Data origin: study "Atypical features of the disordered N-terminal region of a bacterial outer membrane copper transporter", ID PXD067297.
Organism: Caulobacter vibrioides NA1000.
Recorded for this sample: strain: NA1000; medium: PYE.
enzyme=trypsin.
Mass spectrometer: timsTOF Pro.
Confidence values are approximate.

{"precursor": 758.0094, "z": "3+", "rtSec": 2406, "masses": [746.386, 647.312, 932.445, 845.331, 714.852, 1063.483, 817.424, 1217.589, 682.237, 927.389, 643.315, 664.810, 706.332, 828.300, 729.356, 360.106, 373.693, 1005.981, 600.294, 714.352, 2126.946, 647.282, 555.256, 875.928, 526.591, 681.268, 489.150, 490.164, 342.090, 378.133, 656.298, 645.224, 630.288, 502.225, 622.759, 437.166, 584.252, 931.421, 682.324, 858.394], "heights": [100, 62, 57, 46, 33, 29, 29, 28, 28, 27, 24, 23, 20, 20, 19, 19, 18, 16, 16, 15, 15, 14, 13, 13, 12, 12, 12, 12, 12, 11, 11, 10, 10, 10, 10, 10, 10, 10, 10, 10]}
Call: KDQFQVADPNGQVFSSFDNE (prob. 0.90)
PTMs: none
Calculated monoisotopic mass: 2271.0080 Da
Precursor error: -0.7 ppm
Matched intensity: 57%
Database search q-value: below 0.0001
Protein: OAR protein (CCNA_00974, A0A0H3C6X0)
Peak assignments: 360.11 y3-NH3 | 373.69 b6^2 | 437.17 SSFD internal | 502.23 b4-NH3 | 630.29 b5-NH3 | 647.31 b5 | 656.30 b12-NH3^2 | 664.81 b12^2 | 714.35 b13^2 | 729.36 b6-NH3 | 746.39 b6 | 817.42 b7 | 828.30 y7-NH3 | 845.33 y7 | 927.39 y8-NH3 | 932.45 b8 | 1005.98 b18^2